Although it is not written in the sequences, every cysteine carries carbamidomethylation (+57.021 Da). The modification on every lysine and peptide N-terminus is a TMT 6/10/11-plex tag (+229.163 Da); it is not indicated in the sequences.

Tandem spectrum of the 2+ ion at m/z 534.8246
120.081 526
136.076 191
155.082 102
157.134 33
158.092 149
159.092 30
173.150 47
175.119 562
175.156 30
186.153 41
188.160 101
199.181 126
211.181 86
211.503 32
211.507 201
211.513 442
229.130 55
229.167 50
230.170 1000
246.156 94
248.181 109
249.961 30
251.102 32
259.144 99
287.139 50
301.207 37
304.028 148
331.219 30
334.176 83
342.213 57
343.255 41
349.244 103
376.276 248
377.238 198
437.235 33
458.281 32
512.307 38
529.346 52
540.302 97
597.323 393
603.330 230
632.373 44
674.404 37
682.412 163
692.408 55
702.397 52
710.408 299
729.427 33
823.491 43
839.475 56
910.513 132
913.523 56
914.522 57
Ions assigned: cleaved tag 230.170 | y1 175.119 | Imm-F 120.081 | b3 597.323 | b4 710.408 | b1 377.238 | Imm-Y 136.076 | a4 682.412 | y1-NH3 158.092 | a1 349.244 | b2 540.302 | y2 246.156 | int(YGL) 334.176 | y3-NH3 342.213 | y2-NH3 229.130 | y6 692.408 | y5 529.346 | b5 823.491 | a2 512.307
First choice: FYGLLAR (prob. 0.99)
Elemental formula: C49[13C]4H82N11[15N]O11 | Calculated monoisotopic mass: 1067.6331 Da | Share of listed intensity explained: 59% | Backbone bonds with an ion: 6 of 6 | Organism: Mus musculus

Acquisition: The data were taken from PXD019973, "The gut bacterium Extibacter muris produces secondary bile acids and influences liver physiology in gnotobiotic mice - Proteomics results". Sample species: Mus musculus. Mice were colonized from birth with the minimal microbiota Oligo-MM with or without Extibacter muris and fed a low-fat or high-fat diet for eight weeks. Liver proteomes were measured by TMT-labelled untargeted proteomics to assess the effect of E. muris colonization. Recorded for this sample: material: liver. Enzymatic digestion was performed using trypsin. For these measurements the instrument was Q Exactive HF.